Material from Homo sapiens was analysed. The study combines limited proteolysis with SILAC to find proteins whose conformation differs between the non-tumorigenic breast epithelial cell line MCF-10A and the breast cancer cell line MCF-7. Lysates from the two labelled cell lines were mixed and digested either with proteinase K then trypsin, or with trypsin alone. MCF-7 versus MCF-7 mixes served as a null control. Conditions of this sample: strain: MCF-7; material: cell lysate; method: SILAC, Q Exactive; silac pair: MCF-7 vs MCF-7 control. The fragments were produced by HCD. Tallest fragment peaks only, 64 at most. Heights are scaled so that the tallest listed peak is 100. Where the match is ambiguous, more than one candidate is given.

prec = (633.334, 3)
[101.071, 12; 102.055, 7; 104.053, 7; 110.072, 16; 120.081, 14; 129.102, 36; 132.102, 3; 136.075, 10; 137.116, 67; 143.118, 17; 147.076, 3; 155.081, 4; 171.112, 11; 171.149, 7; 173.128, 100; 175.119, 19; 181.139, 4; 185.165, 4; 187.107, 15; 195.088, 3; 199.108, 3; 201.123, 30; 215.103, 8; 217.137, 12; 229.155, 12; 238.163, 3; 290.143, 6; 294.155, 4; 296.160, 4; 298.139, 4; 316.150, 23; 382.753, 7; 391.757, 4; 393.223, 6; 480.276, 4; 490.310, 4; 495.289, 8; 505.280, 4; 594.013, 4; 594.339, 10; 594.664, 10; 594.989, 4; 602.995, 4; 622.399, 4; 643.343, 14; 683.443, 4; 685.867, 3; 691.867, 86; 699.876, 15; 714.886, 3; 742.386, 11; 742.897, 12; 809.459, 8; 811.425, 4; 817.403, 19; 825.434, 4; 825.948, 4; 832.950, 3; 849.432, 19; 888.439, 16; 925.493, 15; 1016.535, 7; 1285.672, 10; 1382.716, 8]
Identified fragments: {"y1 +R": 175.12, "y2 +D": 290.14, "y7": 817.40, "y8 +A": 888.44, "y9 +K": 1016.54, "y12 +PTA": 1285.67, "y12++": 643.34, "y13 +P": 1382.72, "y13++": 691.87, "y14++ +T": 742.39, "y16++ +DV": 849.43, "b2 +TV": 201.12, "b3 +D": 316.15, "b8": 811.43, "b3-H2O": 298.14, "a2": 173.13, "internal-TP-CO": 171.11, "internal-VD-CO": 187.11, "internal-TP": 199.11, "internal-VD": 215.10, "internal-TPP": 296.16, "internal-PPTAK": 495.29, "E immonium": 102.06}
First choice: TVDVTPPTAKAPTTVEDR [confident, 99%]
Mods: none
Molecular formula: C81H136N22O30
Monoisotopic mass: 1896.9793 Da
Share of listed intensity explained: 53%
Bond coverage: 11 of 17
Protein match: Golgi reassembly-stacking protein 2 (GORASP2, Q9H8Y8)
Location: 411-428
Organism: Homo sapiens
Observed mass: 1896.980 Da